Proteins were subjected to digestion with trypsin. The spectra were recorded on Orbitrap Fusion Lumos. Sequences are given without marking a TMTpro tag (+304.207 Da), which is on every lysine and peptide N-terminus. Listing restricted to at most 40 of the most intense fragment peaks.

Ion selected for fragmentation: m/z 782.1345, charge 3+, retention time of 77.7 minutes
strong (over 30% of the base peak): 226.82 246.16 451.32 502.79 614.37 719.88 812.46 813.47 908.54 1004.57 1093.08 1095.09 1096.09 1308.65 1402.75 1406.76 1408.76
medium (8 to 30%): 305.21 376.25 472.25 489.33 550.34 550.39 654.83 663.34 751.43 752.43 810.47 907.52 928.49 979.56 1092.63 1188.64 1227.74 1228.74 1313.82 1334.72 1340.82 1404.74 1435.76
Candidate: RIPVTLDQIPPEMVK
Confidence in the match: 0.99
Chemical formula: C94[13C]14H184N22[15N]4O28S
Mass error: -1.2 ppm
Cleavages seen: 7 of 14
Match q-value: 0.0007
Fragment annotation:
* 502.79 = y6^2+
* 451.32 = y1
* 614.37 = b8^2+
* 1004.57 = y6
* 810.47 = y4
* 305.21 = tag ion
* 550.34 = b7^2+
* 907.52 = y5
* 1228.74 = b8 isotope
* 550.39 = y2
* 1227.74 = b8
* 1340.82 = b9